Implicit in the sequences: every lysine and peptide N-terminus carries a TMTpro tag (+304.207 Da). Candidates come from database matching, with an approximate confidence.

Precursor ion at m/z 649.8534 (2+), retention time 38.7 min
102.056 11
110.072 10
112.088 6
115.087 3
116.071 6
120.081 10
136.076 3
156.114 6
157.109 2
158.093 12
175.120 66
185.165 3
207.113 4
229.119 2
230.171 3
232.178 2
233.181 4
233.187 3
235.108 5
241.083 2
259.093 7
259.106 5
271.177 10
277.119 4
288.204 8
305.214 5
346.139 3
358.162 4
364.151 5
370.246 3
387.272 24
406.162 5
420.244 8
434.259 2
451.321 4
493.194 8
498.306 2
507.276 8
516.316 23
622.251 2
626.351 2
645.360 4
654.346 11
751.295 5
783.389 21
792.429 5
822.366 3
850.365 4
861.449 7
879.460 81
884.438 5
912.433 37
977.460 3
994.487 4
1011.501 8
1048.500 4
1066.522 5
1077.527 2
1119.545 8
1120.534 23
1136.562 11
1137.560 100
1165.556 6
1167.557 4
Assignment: DAYEEVIR
Posterior probability: 0.55
Other possibilities: DAYEEIVR - 0.20
The peaks leave doubt about the order of one residue pair.
Interpreted peaks (best match):
y7: 879.46
y1: 175.12
b5: 912.43
y3: 387.27
y4: 516.32
b4: 783.39
y1-NH3: 158.09
E immonium: 102.06
b3: 654.35
y2-NH3: 271.18
int(AYEE): 493.19
b6: 1011.50
y2: 288.20
b1: 420.24
y7-H2O: 861.45
int(EE): 259.09
R-NH3 immonium: 112.09
a5: 884.44
int(AYE): 364.15
int(AY): 235.11
tag ion: 305.21
y5: 645.36
int(AY-CO): 207.11
int(EEV): 358.16
y3-NH3: 370.25
Y immonium: 136.08
int(AYE-H2O): 346.14
y1-H2O: 157.11
int(EE-H2O): 241.08
y4-H2O: 498.31
int(EV): 229.12
a3: 626.35

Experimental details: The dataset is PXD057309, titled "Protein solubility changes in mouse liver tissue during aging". This one is from Mus musculus. Sample details: run type: fraction series; material: liver; fraction: 22. The protein sample was treated with trypsin for digestion. Instrument and fragmentation method: Orbitrap Exploris 480, HCD.